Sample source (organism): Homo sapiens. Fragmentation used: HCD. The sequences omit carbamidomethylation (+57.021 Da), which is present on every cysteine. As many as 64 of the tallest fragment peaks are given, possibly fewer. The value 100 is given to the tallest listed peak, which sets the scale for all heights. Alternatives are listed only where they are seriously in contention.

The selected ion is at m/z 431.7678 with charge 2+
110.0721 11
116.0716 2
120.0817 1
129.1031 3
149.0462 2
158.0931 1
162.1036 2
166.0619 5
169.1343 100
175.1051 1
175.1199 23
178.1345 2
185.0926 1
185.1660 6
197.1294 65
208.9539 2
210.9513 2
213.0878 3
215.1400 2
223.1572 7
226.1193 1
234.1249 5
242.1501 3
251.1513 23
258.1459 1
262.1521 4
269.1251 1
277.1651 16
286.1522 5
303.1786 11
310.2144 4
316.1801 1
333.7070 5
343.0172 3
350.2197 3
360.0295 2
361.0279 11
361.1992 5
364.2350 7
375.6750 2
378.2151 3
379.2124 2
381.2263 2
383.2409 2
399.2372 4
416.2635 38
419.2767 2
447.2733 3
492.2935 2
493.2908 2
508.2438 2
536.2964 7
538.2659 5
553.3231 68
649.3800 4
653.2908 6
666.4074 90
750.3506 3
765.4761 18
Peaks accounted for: a2 at 169.1343, y5 at 666.4074, y4 at 553.3231, b2 at 197.1294, y3 at 416.2635, internal IH at 251.1513, y1 at 175.1199, y6 at 765.4761, y4 2+ at 277.1651, Imm-H at 110.0721, y2 at 303.1786, y4-NH3 at 536.2964, internal IH-CO at 223.1572, internal IHL at 364.2350, y5 2+ at 333.7070, y2-NH3 at 286.1522, b3 at 310.2144, y5-NH3 at 649.3800, y3-NH3 at 399.2372, internal LQ at 242.1501, internal VIH at 350.2197, b4 at 447.2733, internal HLQ at 379.2124, y6 2+ at 383.2409, internal IHLQ at 492.2935, a4 at 419.2767, y1-NH3 at 158.0931
Candidate: PVIHLQR
Chance of being right: 99%
Modified residues: none | Elemental formula: C39H67N13O9 | Explained intensity: 85% | Protein match: Kinetochore-associated protein NSL1 homolog (NSL1, Q96IY1) | Species: Homo sapiens | Observed mass: 861.521 Da